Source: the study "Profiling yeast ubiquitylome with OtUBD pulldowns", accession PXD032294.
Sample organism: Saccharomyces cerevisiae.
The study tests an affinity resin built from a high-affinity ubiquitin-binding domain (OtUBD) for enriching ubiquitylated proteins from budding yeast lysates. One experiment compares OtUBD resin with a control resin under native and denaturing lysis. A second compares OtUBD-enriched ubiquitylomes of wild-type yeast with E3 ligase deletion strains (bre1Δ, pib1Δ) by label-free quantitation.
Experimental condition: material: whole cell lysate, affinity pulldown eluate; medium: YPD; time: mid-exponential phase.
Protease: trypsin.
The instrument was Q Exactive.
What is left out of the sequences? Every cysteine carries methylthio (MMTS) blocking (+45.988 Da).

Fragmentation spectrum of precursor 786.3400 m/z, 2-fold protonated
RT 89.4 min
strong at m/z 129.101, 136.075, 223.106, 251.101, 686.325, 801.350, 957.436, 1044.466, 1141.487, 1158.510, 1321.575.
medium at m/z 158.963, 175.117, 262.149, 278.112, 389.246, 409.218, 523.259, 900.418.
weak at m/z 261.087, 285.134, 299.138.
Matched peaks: 136.075 imm(Y) | 175.117 y1+ | 223.106 a2+ | 251.101 b2+ | 262.149 y2+ | 278.112 YN internal | 409.218 y3+ | 523.259 y4+ | 686.325 y5+ | 801.350 y6+ | 900.418 y7+ | 957.436 y8+ | 1044.466 y9+ | 1141.487 y10-NH3+ | 1158.510 y10+ | 1321.575 y11+
Leading candidate: SYYNSGVDYNFSR (99%)
Elemental formula: C70H94N18O24 | Precursor mass error: -2.2 ppm | Share of listed intensity explained: 92% | Source protein: Nucleoporin NUP170 (NUP170, P38181) | Residues: 125-137 | Residues the ladder does not order: S1-Y2